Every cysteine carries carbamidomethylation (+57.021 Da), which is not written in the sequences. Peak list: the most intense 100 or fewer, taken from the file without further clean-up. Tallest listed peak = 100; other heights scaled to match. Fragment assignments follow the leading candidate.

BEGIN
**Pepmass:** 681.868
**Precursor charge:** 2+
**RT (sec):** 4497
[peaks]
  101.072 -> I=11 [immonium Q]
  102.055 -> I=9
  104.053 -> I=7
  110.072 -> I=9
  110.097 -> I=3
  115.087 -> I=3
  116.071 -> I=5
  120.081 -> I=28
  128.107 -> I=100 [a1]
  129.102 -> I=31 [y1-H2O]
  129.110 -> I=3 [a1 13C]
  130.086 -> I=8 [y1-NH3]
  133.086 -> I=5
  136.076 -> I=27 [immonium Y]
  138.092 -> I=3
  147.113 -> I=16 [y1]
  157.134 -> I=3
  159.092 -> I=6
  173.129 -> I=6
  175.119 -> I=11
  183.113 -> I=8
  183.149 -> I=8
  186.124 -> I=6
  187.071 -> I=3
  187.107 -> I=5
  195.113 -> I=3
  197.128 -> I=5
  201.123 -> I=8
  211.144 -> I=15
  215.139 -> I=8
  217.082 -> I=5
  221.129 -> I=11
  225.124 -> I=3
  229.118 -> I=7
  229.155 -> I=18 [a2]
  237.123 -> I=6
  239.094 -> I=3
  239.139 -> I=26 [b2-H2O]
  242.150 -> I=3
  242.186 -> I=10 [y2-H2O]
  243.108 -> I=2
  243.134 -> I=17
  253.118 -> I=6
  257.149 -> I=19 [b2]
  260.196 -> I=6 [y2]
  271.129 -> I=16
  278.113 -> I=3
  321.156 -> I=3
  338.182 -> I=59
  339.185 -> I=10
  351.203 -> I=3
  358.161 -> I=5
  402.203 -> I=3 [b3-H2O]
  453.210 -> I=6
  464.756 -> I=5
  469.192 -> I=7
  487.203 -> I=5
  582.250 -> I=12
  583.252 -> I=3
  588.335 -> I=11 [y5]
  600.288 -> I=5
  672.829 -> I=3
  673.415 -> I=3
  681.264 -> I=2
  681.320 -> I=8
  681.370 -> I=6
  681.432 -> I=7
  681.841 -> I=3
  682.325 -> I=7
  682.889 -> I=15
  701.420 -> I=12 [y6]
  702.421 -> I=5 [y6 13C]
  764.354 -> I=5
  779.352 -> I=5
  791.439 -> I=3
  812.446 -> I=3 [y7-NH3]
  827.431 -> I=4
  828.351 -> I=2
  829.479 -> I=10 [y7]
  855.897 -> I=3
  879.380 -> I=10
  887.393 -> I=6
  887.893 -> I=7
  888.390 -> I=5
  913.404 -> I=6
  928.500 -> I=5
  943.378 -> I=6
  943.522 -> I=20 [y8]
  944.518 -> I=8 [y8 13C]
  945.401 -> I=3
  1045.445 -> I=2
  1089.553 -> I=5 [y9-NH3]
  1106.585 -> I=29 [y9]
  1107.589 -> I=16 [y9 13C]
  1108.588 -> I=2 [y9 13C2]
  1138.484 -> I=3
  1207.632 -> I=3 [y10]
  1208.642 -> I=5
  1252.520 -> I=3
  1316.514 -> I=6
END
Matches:
* (+42.01)-LTYNQINDVIK, 99%
PTMs: acetylation on the N-terminus
Formula: C61H99N15O20
Bond coverage: 8 of 10

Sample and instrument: Source organism: Homo sapiens. The sample: strain: A549; material: cells; treatment: TNF-alpha; extract: FLAG-TNF receptor complex pull-down, in-gel digestion; method: SILAC labelling; fraction: 7. Enzymatic digestion was performed using trypsin. The spectra were recorded with HCD fragmentation.